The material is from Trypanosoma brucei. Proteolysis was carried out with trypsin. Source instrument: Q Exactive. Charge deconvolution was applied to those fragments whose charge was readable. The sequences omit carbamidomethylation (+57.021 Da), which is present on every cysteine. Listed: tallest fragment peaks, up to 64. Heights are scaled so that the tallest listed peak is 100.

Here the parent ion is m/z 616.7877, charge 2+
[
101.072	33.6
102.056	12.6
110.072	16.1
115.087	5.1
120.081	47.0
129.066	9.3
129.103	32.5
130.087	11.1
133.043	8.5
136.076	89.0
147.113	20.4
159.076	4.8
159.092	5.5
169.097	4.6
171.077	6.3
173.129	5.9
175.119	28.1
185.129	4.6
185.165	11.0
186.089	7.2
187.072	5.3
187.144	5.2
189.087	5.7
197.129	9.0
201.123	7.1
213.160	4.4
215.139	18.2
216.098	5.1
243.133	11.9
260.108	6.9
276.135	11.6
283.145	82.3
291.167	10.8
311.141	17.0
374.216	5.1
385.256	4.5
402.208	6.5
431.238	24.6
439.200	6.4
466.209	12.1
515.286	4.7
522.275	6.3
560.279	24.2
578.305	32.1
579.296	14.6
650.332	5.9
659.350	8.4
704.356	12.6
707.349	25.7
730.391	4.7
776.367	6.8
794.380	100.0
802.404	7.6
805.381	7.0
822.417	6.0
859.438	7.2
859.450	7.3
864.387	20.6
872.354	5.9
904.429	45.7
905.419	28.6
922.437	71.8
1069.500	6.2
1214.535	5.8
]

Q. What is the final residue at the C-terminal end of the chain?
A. Arginine (R)

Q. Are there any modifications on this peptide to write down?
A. No reportable modification.

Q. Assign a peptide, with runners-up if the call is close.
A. YFQSEFGAQR [99%]

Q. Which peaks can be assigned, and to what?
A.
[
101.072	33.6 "imm Q"
102.056	12.6 "imm E"
110.072	16.1 "unassigned"
115.087	5.1 "unassigned"
120.081	47.0 "imm F"
129.066	9.3 "int(GA)"
129.103	32.5 "unassigned"
130.087	11.1 "unassigned"
133.043	8.5 "unassigned"
136.076	89.0 "imm Y"
147.113	20.4 "unassigned"
159.076	4.8 "unassigned"
159.092	5.5 "unassigned"
169.097	4.6 "unassigned"
171.077	6.3 "unassigned"
173.129	5.9 "unassigned"
175.119	28.1 "y1+"
185.129	4.6 "unassigned"
185.165	11.0 "unassigned"
186.089	7.2 "unassigned"
187.072	5.3 "unassigned"
187.144	5.2 "unassigned"
189.087	5.7 "unassigned"
197.129	9.0 "unassigned"
201.123	7.1 "unassigned"
213.160	4.4 "unassigned"
215.139	18.2 "unassigned"
216.098	5.1 "int(QS)"
243.133	11.9 "unassigned"
260.108	6.9 "unassigned"
276.135	11.6 "int(FQ)"
283.145	82.3 "a2+"
291.167	10.8 "unassigned"
311.141	17.0 "b2+"
374.216	5.1 "y3+"
385.256	4.5 "unassigned"
402.208	6.5 "unassigned"
431.238	24.6 "y4+"
439.200	6.4 "b3+"
466.209	12.1 "unassigned"
515.286	4.7 "unassigned"
522.275	6.3 "unassigned"
560.279	24.2 "unassigned"
578.305	32.1 "y5+"
579.296	14.6 "unassigned"
650.332	5.9 "unassigned"
659.350	8.4 "unassigned"
704.356	12.6 "unassigned"
707.349	25.7 "y6+"
730.391	4.7 "unassigned"
776.367	6.8 "y7-H2O+"
794.380	100.0 "y7+"
802.404	7.6 "unassigned"
805.381	7.0 "unassigned"
822.417	6.0 "unassigned"
859.438	7.2 "unassigned"
859.450	7.3 "unassigned"
864.387	20.6 "unassigned"
872.354	5.9 "unassigned"
904.429	45.7 "y8-H2O+"
905.419	28.6 "y8-NH3+"
922.437	71.8 "y8+"
1069.500	6.2 "y9+"
1214.535	5.8 "unassigned"
]